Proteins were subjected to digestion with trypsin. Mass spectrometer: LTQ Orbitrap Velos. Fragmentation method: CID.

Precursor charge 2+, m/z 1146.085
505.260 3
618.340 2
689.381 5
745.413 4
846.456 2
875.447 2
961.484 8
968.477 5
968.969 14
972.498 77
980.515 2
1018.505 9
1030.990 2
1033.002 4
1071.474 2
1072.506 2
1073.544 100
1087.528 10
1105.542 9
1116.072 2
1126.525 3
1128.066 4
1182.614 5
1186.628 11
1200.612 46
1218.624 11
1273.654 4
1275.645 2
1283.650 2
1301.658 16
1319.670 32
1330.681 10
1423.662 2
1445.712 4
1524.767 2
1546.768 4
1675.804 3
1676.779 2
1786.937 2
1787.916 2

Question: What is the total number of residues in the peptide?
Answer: 22 residues long.

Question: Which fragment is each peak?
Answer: 505.260 y_5, 618.340 y_6, 689.381 y_7, 875.447 y_9, 972.498 y_10, 1073.544 y_11, 1186.628 y_12, 1273.654 y_13, 1330.681 y_14, 1445.712 y_15, 1546.768 y_16, 1675.804 y_17, 1033.002 y_20++, 745.413 b_6, 846.456 b_7, 961.484 b_8, 1018.505 b_9, 1105.542 b_10, 1218.624 b_11, 1319.670 b_12, 1087.528 b_10-H2O, 1200.612 b_11-H2O, 1301.658 b_12-H2O

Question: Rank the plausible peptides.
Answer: LIFEIETDGSITPGEALSEAAK [firm]

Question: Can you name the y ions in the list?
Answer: y5, y6, y7, y9, y10, y11, y12, y13, y14, y15, y16, y17 and y20.

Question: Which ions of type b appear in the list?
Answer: b6, b7, b8, b9, b10, b11 and b12.

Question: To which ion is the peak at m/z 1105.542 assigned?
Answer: Peak at m/z 1105.542, assigned b_10: the first 10 residues (LIFEIETDGS), charge 1+.

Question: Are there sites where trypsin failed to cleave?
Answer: Missed sites: 0.